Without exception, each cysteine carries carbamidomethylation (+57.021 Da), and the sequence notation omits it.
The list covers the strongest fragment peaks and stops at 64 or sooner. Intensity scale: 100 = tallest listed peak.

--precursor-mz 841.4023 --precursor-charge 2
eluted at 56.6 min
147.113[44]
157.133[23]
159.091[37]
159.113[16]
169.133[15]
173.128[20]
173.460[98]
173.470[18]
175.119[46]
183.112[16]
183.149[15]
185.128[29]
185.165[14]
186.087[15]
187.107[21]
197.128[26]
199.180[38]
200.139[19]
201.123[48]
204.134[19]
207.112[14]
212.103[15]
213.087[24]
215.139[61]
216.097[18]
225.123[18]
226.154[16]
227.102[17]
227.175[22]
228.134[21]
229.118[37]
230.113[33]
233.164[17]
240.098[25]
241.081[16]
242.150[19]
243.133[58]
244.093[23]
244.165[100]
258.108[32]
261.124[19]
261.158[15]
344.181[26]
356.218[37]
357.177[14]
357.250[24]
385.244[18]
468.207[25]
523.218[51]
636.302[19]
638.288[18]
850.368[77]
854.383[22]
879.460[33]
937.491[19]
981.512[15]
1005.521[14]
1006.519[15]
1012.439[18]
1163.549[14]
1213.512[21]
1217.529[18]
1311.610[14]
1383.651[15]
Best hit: QELDDTTPYFDIPK - high, 90%
Precursor error: +1.0 ppm | Bonds covered: 6 of 13 | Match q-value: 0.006 | Measured neutral mass: 1680.790 Da
Identified fragments:
147.113[44] y1
157.133[23] ?
159.091[37] ?
159.113[16] ?
169.133[15] ?
173.128[20] ?
173.460[98] ?
173.470[18] ?
175.119[46] ?
183.112[16] ?
183.149[15] ?
185.128[29] ?
185.165[14] ?
186.087[15] ?
187.107[21] ?
197.128[26] ?
199.180[38] ?
200.139[19] ?
201.123[48] ?
204.134[19] ?
207.112[14] ?
212.103[15] ?
213.087[24] ?
215.139[61] ?
216.097[18] ?
225.123[18] ?
226.154[16] y2-H2O
227.102[17] ?
227.175[22] ?
228.134[21] ?
229.118[37] ?
230.113[33] a2
233.164[17] ?
240.098[25] b2-H2O
241.081[16] b2-NH3
242.150[19] ?
243.133[58] ?
244.093[23] ?
244.165[100] y2
258.108[32] b2
261.124[19] ?
261.158[15] ?
344.181[26] ?
356.218[37] ?
357.177[14] ?
357.250[24] y3
385.244[18] ?
468.207[25] b4-H2O
523.218[51] int(PYFD)
636.302[19] int(PYFDI)
638.288[18] ?
850.368[77] ?
854.383[22] ?
879.460[33] y7
937.491[19] ?
981.512[15] ?
1005.521[14] ?
1006.519[15] ?
1012.439[18] ?
1163.549[14] ?
1213.512[21] ?
1217.529[18] ?
1311.610[14] y11
1383.651[15] ?

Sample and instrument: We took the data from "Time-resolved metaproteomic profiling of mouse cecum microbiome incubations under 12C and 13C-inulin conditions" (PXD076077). Proteins were subjected to digestion with trypsin. The fragmentation method was HCD, and the measurements were made on Orbitrap Fusion.